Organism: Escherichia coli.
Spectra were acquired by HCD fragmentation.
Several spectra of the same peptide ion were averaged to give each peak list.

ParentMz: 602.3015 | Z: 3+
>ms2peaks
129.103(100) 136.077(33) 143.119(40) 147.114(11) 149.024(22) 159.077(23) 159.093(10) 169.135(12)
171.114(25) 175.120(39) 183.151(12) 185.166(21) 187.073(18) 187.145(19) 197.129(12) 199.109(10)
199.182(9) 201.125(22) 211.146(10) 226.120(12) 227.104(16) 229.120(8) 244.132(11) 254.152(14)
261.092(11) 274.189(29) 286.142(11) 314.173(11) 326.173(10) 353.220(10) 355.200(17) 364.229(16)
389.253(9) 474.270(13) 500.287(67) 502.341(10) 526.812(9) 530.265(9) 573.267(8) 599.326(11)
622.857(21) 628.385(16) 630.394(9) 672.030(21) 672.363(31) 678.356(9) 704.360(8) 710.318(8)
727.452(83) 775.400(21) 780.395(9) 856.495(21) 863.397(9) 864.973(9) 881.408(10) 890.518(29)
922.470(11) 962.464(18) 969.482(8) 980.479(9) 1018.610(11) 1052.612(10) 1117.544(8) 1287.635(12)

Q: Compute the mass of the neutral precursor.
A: 1803.883 Da, obtained as 3 × (m/z − 1.00728).

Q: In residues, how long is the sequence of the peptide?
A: 15 residues in total.

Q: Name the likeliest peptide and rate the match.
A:
#1 DAMENPEKYPQLTIR	confident, 99%

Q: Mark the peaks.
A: 175.120 [y(1)]; 389.253 [y(3)]; 502.341 [y(4)]; 630.394 [y(5)]; 727.452 [y(6)]; 364.229 [y(6)++]; 890.518 [y(7)]; 1018.610 [y(8)]; 622.857 [y(10)++]; 187.073 [b(2)]; 159.077 [a(2)]; 355.200 [int(PEK)]; 136.077 [immonium Y]

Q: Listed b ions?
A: b2.